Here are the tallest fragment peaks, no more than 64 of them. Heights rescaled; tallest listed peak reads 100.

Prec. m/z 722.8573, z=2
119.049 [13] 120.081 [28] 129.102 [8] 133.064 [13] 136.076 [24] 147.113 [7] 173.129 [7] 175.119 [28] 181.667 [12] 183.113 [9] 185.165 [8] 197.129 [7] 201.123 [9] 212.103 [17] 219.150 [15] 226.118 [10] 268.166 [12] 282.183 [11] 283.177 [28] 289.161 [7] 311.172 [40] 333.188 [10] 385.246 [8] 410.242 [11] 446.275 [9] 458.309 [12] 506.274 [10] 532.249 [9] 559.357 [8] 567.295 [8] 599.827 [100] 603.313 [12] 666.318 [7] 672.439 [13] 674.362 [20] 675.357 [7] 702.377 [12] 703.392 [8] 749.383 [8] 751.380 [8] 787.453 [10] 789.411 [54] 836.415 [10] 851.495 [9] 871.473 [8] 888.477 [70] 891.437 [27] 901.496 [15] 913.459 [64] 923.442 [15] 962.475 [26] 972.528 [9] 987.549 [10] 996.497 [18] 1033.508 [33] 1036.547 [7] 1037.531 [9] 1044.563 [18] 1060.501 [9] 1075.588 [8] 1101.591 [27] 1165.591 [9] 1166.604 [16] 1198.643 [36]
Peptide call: LDDEANIAPW[Dioxidation]LR
ID confidence: 40%
Measured neutral mass: 1443.700 Da
Identified fragments:
y1+ 175.119
y3+ 506.274
y5+ 674.362
y6+ 787.453
y7+ 901.496
y8+ 972.528
y9+ 1101.591
y11++ 666.318
a2+ 201.123

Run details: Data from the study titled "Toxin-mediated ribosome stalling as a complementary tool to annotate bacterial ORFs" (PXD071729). Source organism: Mycobacterium tuberculosis H37Rv. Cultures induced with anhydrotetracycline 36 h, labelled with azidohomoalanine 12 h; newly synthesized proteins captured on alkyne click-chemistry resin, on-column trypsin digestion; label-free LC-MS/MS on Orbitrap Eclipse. Digest: trypsin. MS/MS acquired on Orbitrap Eclipse.